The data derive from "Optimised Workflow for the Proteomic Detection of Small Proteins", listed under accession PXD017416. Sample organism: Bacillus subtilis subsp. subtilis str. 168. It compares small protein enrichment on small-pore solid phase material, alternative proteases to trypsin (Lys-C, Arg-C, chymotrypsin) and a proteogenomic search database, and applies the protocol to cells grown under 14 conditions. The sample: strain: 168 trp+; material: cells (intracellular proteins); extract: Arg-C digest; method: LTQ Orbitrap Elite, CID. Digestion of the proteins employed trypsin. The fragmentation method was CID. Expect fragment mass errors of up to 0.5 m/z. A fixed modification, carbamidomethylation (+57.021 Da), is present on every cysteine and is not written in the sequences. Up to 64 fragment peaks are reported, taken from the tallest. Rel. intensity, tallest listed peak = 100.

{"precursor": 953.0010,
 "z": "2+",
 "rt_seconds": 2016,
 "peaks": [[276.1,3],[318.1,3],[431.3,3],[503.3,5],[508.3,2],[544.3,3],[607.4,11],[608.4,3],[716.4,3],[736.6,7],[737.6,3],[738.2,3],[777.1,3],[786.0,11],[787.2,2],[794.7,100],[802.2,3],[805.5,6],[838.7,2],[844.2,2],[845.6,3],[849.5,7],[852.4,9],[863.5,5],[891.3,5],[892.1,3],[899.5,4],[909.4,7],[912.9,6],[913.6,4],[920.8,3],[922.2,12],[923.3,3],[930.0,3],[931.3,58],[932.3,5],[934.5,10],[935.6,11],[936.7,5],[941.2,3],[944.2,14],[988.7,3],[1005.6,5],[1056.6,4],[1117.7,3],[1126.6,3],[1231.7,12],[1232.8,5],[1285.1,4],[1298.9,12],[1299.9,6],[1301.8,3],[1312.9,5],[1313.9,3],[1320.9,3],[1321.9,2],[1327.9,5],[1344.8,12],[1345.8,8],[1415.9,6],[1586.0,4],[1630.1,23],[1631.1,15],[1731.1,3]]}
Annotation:
- y2+, 276.1
- b3+, 318.1
- b4+, 431.3
- b5+, 544.3
- y5+, 607.4
- y5+ M+1, 608.4
- y6+, 736.6
- y6+ M+1, 737.6
- y12++, 738.2
- y13++, 794.7
- y7+, 849.5
- y14++, 852.4
- prec-H2O++, 944.2
- y8-NH3+, 988.7
- y8+, 1005.6
- b9+, 1056.6
- y9-NH3+, 1117.7
- y10-NH3+, 1231.7
- y10-NH3+ M+1, 1232.8
- b11+, 1298.9
- b11+ M+1, 1299.9
- y11-NH3+, 1344.8
- y11-NH3+ M+1, 1345.8
- b14+, 1630.1
- b14+ M+1, 1631.1
- b15+, 1731.1
Leading candidate: TTDLIINERIETTETR
ID confidence: 0.99
Mods: none | Calculated monoisotopic mass: 1903.9851 Da | Mass error: +1.2 ppm | Intensity explained: 55% | Backbone bonds with an ion: 10 of 15 | Neutral mass: 1903.987 Da | Peptide ends: one end was not made by the enzyme | Stretches of unproven order: I6-E8, T12-E14